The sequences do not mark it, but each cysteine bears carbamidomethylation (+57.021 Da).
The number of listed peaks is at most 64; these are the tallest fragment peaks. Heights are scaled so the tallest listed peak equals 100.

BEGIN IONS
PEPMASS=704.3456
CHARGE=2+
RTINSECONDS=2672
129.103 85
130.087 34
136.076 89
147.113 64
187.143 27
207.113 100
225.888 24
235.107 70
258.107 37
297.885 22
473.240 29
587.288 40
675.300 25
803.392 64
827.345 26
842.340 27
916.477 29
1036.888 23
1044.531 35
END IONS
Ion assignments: 147.11 -> y1; 473.24 -> y3; 675.30 -> y5; 803.39 -> y6; 916.48 -> y7; 1044.53 -> y8; 587.29 -> y9 2+; 235.11 -> b2; 129.10 -> y1-H2O; 130.09 -> y1-NH3; 207.11 -> a2; 258.11 -> int EQ; 136.08 -> imm. Y
Assignment: AYEQIKSDYYK [99%]
Modified residues: none
Calculated monoisotopic mass: 1406.6718 Da
Matched intensity: 82%
Cleavages seen: 7 of 10
Source protein: Carboxy-terminal processing protease (BATR1942_08490, A0ABM5LXJ9)
Protein positions: 50-60
Taxon: Bacillus atrophaeus

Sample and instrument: Biological source: Bacillus atrophaeus ATCC 9372. Recorded for this sample: strain: ATCC 9372; material: spores; extract: SDS-PAGE single band, trypsin digest. The digesting enzyme was trypsin. Acquisition was done on Q Exactive HF.